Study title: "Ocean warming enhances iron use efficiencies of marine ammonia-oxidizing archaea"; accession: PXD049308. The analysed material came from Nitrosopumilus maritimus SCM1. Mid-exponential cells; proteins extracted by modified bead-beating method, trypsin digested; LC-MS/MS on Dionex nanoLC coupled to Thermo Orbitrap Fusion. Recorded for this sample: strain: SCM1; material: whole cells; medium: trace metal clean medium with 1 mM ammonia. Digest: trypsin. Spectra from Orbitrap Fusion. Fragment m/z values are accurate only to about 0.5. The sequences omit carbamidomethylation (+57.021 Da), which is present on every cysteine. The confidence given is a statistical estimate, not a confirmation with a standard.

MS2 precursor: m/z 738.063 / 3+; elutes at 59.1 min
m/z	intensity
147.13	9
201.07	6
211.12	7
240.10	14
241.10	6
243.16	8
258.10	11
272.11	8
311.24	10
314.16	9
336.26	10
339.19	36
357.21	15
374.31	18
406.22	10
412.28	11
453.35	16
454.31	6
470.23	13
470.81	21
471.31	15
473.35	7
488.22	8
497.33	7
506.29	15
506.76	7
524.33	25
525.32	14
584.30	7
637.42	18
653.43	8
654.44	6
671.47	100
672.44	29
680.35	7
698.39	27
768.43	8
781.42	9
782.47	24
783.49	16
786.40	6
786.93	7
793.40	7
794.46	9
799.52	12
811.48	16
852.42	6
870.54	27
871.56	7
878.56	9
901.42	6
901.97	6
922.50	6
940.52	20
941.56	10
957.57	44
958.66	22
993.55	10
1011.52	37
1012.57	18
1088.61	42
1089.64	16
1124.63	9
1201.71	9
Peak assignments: 147.13 (y1); 374.31 (y3); 473.35 (y4); 671.47 (y6); 336.26 (y6^2+); 799.52 (y7); 870.54 (y8); 957.57 (y9); 1088.61 (y10); 1201.71 (y11); 258.10 (b2); 357.21 (b3); 488.22 (b4); 698.39 (b6); 811.48 (b7); 406.22 (b7^2+); 940.52 (b8); 1011.52 (b9); 506.29 (b9^2+); 1124.63 (b10); 243.16 (y2-17); 653.43 (y6-18); 781.42 (y7-18); 782.47 (y7-17); 240.10 (b2-18); 339.19 (b3-18); 470.23 (b4-18); 680.35 (b6-18); 793.40 (b7-18); 794.46 (b7-17); 922.50 (b8-18); 993.55 (b9-18); 672.44 (y6 13C); 871.56 (y8 13C); 941.56 (b8 13C); 958.66 (y9 13C); 1012.57 (b9 13C); 1089.64 (y10 13C)
Candidate: EQVMPLLEAIMSAQPTVNIK
Conf.: confident, 99%
Modifications: none; Elemental formula: C97H166N24O30S2; Protein match: Uncharacterized protein (Nmar_1190, A9A5T1); Location: 32-51; Neutral mass: 2211.167 Da